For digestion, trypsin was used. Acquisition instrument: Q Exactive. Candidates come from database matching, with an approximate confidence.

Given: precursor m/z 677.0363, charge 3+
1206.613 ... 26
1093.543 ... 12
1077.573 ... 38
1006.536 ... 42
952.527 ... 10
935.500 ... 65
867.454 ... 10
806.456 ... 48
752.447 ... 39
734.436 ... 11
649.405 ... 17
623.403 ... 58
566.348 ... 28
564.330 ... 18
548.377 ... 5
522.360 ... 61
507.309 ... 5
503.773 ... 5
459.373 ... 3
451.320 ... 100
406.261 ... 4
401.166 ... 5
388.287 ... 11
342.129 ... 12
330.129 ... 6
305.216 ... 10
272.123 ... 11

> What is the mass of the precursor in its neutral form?
First m/z − 1.00728, then × 3: 2028.087 Da.

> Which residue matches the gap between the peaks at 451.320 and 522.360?
Delta = 71.040; match: alanine (A) (residue mass 71.037).

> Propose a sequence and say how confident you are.
(tmtpro)-TTGLEEAAEAETAK(tmtpro)
ID confidence: high, 99%
Runners-up: -

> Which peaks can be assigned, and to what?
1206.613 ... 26 b9
1093.543 ... 12 ?
1077.573 ... 38 b8
1006.536 ... 42 b7
952.527 ... 10 y6
935.500 ... 65 b6
867.454 ... 10 ?
806.456 ... 48 b5
752.447 ... 39 y4
734.436 ... 11 y4-H2O
649.405 ... 17 ?
623.403 ... 58 y3
566.348 ... 28 ?
564.330 ... 18 b3
548.377 ... 5 ?
522.360 ... 61 y2
507.309 ... 5 b2
503.773 ... 5 y7-NH3^2+
459.373 ... 3 ?
451.320 ... 100 y1
406.261 ... 4 b1
401.166 ... 5 internal EEAA
388.287 ... 11 ?
342.129 ... 12 ?
330.129 ... 6 internal EEA
305.216 ... 10 cleaved tag
272.123 ... 11 internal EAA

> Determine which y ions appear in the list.
y1, y2, y3, y4 and y6.

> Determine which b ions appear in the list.
b1, b2, b3, b5, b6, b7, b8 and b9.

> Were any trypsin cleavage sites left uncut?
None.

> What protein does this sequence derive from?
SRSF protein kinase 2 (SRPK2, P78362), residues 327 to 340.